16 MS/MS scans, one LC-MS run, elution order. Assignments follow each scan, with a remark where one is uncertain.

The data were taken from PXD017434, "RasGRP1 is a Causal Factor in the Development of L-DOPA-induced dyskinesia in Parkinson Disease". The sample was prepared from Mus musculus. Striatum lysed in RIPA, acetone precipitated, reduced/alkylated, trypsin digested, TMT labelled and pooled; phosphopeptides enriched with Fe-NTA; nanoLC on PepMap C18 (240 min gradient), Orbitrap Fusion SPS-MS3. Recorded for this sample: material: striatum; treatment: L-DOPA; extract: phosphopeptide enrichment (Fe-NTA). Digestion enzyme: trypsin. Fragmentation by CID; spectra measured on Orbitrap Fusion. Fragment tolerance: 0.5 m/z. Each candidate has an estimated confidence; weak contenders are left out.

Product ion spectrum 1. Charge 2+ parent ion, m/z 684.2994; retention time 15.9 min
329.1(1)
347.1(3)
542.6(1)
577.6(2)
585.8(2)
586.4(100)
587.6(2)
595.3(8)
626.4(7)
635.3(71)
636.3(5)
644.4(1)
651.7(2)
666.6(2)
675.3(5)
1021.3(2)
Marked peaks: y3 347.1, precursor-H3PO4++ 635.3, precursor-H2O++ 675.3, b6 1021.3
Peptide: [TMT6plex]-RS[Phospho]SS[Phospho]VDTAR
Match confidence: tentative
Other contenders: [TMT6plex]-RSS[Phospho]S[Phospho]VDTAR (doubtful); [TMT6plex]-RS[Phospho]S[Phospho]SVDTAR (doubtful)
The peaks do not settle the modification site.

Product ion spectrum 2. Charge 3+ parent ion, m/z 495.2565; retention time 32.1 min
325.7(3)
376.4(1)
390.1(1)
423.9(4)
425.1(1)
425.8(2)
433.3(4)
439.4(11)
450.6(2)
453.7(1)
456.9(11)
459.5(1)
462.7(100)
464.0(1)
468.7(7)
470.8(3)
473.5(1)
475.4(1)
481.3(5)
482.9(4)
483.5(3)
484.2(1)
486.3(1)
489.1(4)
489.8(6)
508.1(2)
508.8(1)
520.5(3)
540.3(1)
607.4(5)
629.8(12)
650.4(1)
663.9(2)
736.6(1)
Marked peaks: b4-H3PO4++ 325.7, y2 433.3, b5++ 439.4, precursor-H3PO4+++ 462.7, b6++ 482.9, y3 520.5
Peptide: [TMT6plex]-THS[Phospho]IESSGK[TMT6plex]
Match confidence: leaning
Other contenders: [TMT6plex]-T[Phospho]HSIESSGK[TMT6plex] (doubtful)
The peaks do not settle the modification site.

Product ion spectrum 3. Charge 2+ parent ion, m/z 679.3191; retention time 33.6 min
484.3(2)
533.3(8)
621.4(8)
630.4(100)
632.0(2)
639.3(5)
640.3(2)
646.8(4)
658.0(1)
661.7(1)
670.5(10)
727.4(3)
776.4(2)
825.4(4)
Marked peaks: b3-H3PO4 484.3, y5 533.3, precursor-H3PO4++ 630.4, precursor-H2O++ 670.5, b5-H3PO4 727.4, y7 776.4, b5 825.4
Peptide: [TMT6plex]-ANS[Phospho]QDSLASR
Match confidence: tentative

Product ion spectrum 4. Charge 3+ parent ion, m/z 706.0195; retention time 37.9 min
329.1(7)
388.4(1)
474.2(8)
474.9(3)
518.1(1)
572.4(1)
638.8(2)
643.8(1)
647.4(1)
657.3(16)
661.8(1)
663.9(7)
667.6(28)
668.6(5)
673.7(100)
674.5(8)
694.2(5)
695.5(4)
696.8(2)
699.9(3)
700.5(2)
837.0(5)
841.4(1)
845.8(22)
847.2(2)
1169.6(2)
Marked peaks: y3 329.1, b5++ 474.2, y6-H3PO4 572.4, b8++ 638.8, b2-NH3 657.3, precursor-H3PO4+++ 673.7, b9++ 695.5, b13-H3PO4++ 845.8
Peptide: [TMT6plex]-K[TMT6plex]STGDSQNLGSSS[Phospho]PGR
Match confidence: leaning
Other contenders: [TMT6plex]-K[TMT6plex]STGDSQNLGS[Phospho]SSPGR (doubtful); [TMT6plex]-K[TMT6plex]STGDSQNLGSS[Phospho]SPGR (doubtful)
The peaks do not settle the modification site.

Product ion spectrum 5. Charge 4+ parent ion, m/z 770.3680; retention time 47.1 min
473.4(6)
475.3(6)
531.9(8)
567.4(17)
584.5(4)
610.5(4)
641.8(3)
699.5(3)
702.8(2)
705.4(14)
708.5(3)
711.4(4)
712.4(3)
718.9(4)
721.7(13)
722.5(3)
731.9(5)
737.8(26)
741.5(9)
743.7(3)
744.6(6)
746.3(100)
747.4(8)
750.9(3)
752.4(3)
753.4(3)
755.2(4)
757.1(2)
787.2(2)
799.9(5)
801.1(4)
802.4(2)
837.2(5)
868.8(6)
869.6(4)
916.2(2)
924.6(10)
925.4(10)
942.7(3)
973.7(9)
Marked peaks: y2 475.3, b8++ 567.4, y5 744.6, precursor-H3PO4++++ 746.3, b4 753.4, y16-H3PO4++ 924.6, y16++ 973.7
Peptide: [TMT6plex]-HQEETAHAPGQPLHC[Carbamidomethyl]STGS[Phospho]PGDVK[TMT6plex]
Match confidence: leaning
Other contenders: [TMT6plex]-HQEETAHAPGQPLHC[Carbamidomethyl]S[Phospho]TGSPGDVK[TMT6plex] (doubtful); [TMT6plex]-HQEETAHAPGQPLHC[Carbamidomethyl]ST[Phospho]GSPGDVK[TMT6plex] (doubtful)
The peaks do not settle the modification site.

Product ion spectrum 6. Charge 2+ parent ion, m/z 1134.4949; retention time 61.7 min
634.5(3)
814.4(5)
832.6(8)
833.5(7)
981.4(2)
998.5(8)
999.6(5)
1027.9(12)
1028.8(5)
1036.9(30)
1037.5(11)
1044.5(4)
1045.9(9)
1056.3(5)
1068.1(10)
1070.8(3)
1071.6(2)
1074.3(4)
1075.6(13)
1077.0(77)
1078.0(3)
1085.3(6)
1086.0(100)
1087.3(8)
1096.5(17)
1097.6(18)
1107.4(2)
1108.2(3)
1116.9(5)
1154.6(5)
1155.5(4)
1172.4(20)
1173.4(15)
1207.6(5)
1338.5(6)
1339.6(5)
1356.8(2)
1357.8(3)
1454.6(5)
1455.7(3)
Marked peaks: y5 634.5, b5 814.4, y7 832.6, y9-H3PO4 998.5, b7 1044.5, y9 1096.5, b8-H2O 1154.6, b8 1172.4, b8 isotope 1173.4, y10-NH3 1207.6, y12-H3PO4 1356.8
Peptide: [TMT6plex]-S[Phospho]QSSDTEQPS[Phospho]PTSGGGK[TMT6plex]
Match confidence: doubtful
Other contenders: [TMT6plex]-SQS[Phospho]SDTEQPS[Phospho]PTSGGGK[TMT6plex] (doubtful); [TMT6plex]-SQSS[Phospho]DTEQPS[Phospho]PTSGGGK[TMT6plex] (doubtful)
The peaks do not settle the modification site.

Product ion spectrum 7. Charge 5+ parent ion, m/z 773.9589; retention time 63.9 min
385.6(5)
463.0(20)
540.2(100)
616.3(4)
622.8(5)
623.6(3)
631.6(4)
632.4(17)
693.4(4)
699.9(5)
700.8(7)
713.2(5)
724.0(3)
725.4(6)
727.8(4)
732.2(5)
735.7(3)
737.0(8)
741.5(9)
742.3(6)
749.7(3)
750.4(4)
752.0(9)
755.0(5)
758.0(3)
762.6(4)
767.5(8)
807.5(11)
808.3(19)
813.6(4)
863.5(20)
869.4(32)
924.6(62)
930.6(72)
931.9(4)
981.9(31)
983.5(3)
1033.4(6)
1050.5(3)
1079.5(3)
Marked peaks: y10++ 463.0, y12++ 540.2, y6 616.3, y14-H3PO4++ 622.8, y10 924.6, y21++ 981.9
Peptide: [TMT6plex]-RDSDMASHIQQPGGHGNPGPAPSPS[Phospho]PGPGPGPGASER
Match confidence: tentative
Other contenders: [TMT6plex]-RDSDMASHIQQPGGHGNPGPAPS[Phospho]PSPGPGPGPGASER (tentative)
The peaks do not settle the modification site.

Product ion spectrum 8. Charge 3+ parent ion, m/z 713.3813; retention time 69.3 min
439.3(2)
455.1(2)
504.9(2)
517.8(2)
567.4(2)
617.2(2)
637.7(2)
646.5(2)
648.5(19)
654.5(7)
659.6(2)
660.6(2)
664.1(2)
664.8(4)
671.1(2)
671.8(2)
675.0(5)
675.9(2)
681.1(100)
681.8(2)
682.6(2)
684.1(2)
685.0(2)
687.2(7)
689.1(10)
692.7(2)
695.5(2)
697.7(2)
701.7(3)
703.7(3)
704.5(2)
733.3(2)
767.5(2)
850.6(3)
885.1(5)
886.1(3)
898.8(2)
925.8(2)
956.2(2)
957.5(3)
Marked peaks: b8-H3PO4++ 517.8, precursor-H3PO4+++ 681.1, b12-H3PO4++ 885.1
Peptide: [TMT6plex]-LPGNRPTS[Phospho]PK[TMT6plex]IS[Phospho]PR
Match confidence: fairly confident
Other contenders: [TMT6plex]-LPGNRPT[Phospho]SPK[TMT6plex]IS[Phospho]PR (doubtful)
The peaks do not settle the modification site.
Modifications: a TMT 6/10/11-plex tag on the N-terminus, phosphorylation on S8, a TMT 6/10/11-plex tag on K10 and phosphorylation on S12
Elemental formula: C82[13C]8H156N24[15N]2O29P2
Theoretical neutral mass: 2137.1216 Da
Matched intensity: 49%
Stretches of unproven order: L1-R14

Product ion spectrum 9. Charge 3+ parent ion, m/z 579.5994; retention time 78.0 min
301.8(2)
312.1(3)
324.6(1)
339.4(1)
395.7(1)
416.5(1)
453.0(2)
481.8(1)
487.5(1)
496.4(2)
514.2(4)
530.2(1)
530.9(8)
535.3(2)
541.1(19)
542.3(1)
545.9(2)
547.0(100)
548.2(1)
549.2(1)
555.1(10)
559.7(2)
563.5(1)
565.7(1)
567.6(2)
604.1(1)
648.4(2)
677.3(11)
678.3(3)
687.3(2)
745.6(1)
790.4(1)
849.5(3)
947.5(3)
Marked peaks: y2 312.1, y7++ 453.0, y4 514.2, b7++ 530.9, y9++ 545.9, precursor-H3PO4+++ 547.0, b4-H3PO4 648.4, y5 677.3, y5 isotope 678.3, y6 790.4, b6-H3PO4 849.5, b6 947.5
Peptide: [TMT6plex]-YSS[Phospho]VSNIYSDHR
Match confidence: tentative
Other contenders: [TMT6plex]-YS[Phospho]SVSNIYSDHR (doubtful); [TMT6plex]-YSSVS[Phospho]NIYSDHR (doubtful)
The peaks do not settle the modification site.

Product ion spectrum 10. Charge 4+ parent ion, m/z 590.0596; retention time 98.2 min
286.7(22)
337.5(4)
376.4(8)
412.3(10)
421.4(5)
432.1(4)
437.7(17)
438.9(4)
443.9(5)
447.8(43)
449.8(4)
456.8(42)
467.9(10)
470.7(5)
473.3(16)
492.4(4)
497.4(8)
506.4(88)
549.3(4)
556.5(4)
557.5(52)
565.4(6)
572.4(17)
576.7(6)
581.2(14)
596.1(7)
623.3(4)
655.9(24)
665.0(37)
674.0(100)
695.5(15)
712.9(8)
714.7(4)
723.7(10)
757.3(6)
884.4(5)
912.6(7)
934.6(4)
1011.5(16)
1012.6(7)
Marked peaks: y3++ 286.7, y4++ 337.5, y1 376.4, b7++ 456.8, b8++ 506.4, y3 572.4, y9-H3PO4++ 576.7, y10-H2O++ 665.0, y10++ 674.0, y11++ 723.7, b7 912.6, b8 1011.5, b8 isotope 1012.6
Peptide: [TMT6plex]-SPPDQSAVPNT[Phospho]PPSTPVK[TMT6plex]
Match confidence: tentative
Other contenders: [TMT6plex]-SPPDQSAVPNTPPST[Phospho]PVK[TMT6plex] (doubtful); [TMT6plex]-SPPDQSAVPNTPPS[Phospho]TPVK[TMT6plex] (doubtful)
The peaks do not settle the modification site.

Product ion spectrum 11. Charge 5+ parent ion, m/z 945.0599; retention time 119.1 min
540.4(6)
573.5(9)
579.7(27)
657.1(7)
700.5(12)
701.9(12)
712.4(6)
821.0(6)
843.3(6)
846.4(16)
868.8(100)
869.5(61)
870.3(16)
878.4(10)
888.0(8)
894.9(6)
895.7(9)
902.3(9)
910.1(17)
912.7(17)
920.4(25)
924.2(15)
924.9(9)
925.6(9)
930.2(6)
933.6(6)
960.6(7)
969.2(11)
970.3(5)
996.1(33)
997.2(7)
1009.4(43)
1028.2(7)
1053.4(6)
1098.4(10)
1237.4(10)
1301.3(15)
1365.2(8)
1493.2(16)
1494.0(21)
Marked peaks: b4-H2O 540.4, y9++ 657.1, b6 700.5, y4 712.4, b14++ or b15-H3PO4++ 846.4, y13++ 868.8, b15++ 894.9, b16-H3PO4++ 895.7, precursor-H3PO4^5 925.6, b17++ 1009.4, b21++ 1237.4, b22++ 1301.3, b23++ or y33+++ 1365.2, b25++ or b26-H3PO4++ 1493.2
Peptide: [TMT6plex]-LSAGAAPSEES[Phospho]PERPVEPTEEQQQQPPTEDPQFLHQAK[TMT6plex]
Match confidence: leaning
Other contenders: [TMT6plex]-LSAGAAPS[Phospho]EESPERPVEPTEEQQQQPPTEDPQFLHQAK[TMT6plex] (doubtful); [TMT6plex]-LS[Phospho]AGAAPSEESPERPVEPTEEQQQQPPTEDPQFLHQAK[TMT6plex] (doubtful)
The peaks do not settle the modification site.

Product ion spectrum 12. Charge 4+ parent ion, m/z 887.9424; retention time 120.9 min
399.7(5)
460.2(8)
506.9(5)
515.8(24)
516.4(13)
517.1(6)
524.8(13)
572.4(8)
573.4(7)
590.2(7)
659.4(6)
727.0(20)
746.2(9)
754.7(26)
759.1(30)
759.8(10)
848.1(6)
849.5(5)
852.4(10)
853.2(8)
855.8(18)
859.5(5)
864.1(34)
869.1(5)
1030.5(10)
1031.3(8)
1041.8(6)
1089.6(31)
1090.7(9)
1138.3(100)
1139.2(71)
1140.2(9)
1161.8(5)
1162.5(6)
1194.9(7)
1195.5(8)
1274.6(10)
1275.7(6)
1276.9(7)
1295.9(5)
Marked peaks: b2 460.2, b8++ 524.8, b4 659.4, y19+++ 727.0, b5 746.2, y20+++ 759.1, b8-H2O or y28+++ 1030.5, y19++ 1089.6, y20++ 1138.3, b9 1161.8, y21++ 1194.9, b10 1274.6, b10 isotope 1275.7
Peptide: [TMT6plex]-MVQASSQSLLPPAQDRPRSPVPSAFS[Phospho]DQSR
Match confidence: doubtful
Other contenders: [TMT6plex]-MVQASSQSLLPPAQDRPRSPVPSAFSDQS[Phospho]R (doubtful); [TMT6plex]-MVQASSQSLLPPAQDRPRS[Phospho]PVPSAFSDQSR (doubtful); [TMT6plex]-MVQASSQSLLPPAQDRPRSPVPS[Phospho]AFSDQSR (doubtful)
The peaks do not settle the modification site.

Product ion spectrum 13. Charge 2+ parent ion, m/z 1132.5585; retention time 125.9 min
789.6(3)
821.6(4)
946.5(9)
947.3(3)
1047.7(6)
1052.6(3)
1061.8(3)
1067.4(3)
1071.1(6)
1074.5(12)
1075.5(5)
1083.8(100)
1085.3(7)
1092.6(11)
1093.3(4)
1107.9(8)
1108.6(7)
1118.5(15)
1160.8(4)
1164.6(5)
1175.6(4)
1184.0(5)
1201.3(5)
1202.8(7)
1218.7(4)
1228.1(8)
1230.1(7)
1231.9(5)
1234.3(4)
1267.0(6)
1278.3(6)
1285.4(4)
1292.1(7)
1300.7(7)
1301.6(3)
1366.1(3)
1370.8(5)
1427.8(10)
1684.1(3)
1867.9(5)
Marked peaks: y9 946.5, y10 1047.7, precursor-H3PO4++ 1083.8, b12-H2O 1300.7, b12-H2O isotope 1301.6, y13 1370.8, y14 1427.8, y18 1684.1, y20 1867.9
Peptide: [TMT6plex]-S[Phospho]PSGGAAGPLLTPSQSLDGSR
Match confidence: fairly confident
Modifications: a TMT 6/10/11-plex tag on the N-terminus and phosphorylation on S1
Elemental formula: C89[13C]4H156N26[15N]O36P
Theoretical neutral mass: 2263.1048 Da
Matched intensity: 46%
Stretches of unproven order: P2-S3, G4-A7, P9-L11, P13-R21

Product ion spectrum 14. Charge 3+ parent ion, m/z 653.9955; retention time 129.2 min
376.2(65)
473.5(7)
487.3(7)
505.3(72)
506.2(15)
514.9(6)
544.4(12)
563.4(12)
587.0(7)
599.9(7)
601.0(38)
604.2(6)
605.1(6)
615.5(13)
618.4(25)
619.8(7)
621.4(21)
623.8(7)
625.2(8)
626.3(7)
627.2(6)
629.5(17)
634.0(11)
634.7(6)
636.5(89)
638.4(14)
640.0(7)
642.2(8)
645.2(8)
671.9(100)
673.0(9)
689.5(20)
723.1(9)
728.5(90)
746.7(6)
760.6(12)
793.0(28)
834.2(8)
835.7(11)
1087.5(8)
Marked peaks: y1 376.2, y2-H2O 487.3, y2 505.3, y2 isotope 506.2, b7++ 544.4, b8++ 601.0, y3 618.4, precursor-H3PO4+++ 621.4, y9++ 623.8, b9++ 636.5, b10++ 671.9, y4 689.5, b11++ 728.5, y5 760.6, b12++ 793.0, b7 1087.5
Peptide: [TMT6plex]-DTTS[Phospho]PM[Oxidation]ELAALEK[TMT6plex]
Match confidence: leaning
Other contenders: [TMT6plex]-DT[Phospho]TSPM[Oxidation]ELAALEK[TMT6plex] (doubtful); [TMT6plex]-DTT[Phospho]SPM[Oxidation]ELAALEK[TMT6plex] (doubtful)
The peaks do not settle the modification site.

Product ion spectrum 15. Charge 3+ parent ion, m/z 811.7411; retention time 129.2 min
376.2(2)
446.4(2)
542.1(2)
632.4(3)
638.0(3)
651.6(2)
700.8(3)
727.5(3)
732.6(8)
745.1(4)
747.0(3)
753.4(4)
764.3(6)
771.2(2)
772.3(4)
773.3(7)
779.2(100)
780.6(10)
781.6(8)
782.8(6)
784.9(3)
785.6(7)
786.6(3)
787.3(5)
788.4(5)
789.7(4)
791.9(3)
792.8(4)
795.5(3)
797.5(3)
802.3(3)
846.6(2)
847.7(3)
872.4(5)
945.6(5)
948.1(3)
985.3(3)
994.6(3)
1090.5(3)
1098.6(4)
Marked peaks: y1 376.2, b2 446.4, y11-H3PO4++ 732.6, b11++ 745.1, precursor-H3PO4+++ 779.2, b6 872.4, y15++ 994.6, b8 1098.6
Peptide: [TMT6plex]-SEPSLEPESFRS[Phospho]PTFGK[TMT6plex]
Match confidence: tentative
Other contenders: [TMT6plex]-SEPSLEPESFRSPT[Phospho]FGK[TMT6plex] (doubtful)
The peaks do not settle the modification site.

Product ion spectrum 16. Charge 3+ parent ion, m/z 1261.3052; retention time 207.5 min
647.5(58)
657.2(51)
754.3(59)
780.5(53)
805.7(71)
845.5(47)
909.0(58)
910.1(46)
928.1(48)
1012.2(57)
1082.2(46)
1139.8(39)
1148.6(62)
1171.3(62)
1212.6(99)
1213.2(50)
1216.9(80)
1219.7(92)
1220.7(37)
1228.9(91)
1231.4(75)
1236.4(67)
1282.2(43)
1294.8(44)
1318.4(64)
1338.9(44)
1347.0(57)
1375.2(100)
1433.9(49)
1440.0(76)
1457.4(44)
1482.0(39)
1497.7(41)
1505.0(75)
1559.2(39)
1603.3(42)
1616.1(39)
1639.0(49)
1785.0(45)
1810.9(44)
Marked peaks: y4 647.5, b5 780.5, y6 805.7, b19++ 1139.8, y9 1148.6, y10 1219.7, y10 isotope 1220.7, precursor-H3PO4+++ 1228.9, b22++ 1282.2, b24++ 1375.2, y12 1433.9, b25++ 1440.0, y13 1505.0
Peptide: [TMT6plex]-HLSNVSSTGSIDMVDS[Phospho]PQLATLADEVSASLAK[TMT6plex]
Match confidence: tentative
Other contenders: [TMT6plex]-HLSNVSSTGS[Phospho]IDMVDSPQLATLADEVSASLAK[TMT6plex] (doubtful); [TMT6plex]-HLSNVSST[Phospho]GSIDMVDSPQLATLADEVSASLAK[TMT6plex] (doubtful); [TMT6plex]-HLSNVSS[Phospho]TGSIDMVDSPQLATLADEVSASLAK[TMT6plex] (doubtful)
The peaks do not settle the modification site.